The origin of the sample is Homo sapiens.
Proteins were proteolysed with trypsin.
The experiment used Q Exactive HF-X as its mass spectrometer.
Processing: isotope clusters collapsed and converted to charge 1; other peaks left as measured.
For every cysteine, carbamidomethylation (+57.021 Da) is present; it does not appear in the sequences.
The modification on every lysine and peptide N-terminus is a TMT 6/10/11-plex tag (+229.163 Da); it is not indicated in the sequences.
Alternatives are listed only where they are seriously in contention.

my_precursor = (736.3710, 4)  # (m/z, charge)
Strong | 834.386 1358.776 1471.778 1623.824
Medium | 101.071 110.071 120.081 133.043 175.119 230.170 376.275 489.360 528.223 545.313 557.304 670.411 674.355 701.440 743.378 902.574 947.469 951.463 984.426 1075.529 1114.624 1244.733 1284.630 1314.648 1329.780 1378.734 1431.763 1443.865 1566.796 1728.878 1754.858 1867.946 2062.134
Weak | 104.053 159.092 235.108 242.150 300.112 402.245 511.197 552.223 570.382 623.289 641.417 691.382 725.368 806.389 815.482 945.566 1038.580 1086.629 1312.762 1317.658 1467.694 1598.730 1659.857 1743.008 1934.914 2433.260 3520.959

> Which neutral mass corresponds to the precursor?
Evaluating 4 × (m/z − 1.00728) gives 2941.455 Da.

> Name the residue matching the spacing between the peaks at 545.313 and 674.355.
Gap of 129.042 observed, consistent with residue mass 129.043 for glutamate (E).

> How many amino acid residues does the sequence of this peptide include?
Residue count: 22.

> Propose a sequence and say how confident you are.
VTDECIQIMGGMGFMKEPGVER - 99%

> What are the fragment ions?
175.119 → y(1)
557.304 → y(5)
1378.734 → y(10)
1566.796 → y(12)
1623.824 → y(13)
1754.858 → y(14)
1867.946 → y(15)
545.313 → b(3)
674.355 → b(4)
834.386 → b(5)
947.469 → b(6)
1075.529 → b(7)
806.389 → a(5)
101.071 → immonium Q
104.053 → immonium M
120.081 → immonium F
133.043 → immonium C(cam)
230.170 → whole tag

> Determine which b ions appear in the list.
b3, b4, b5, b6 and b7.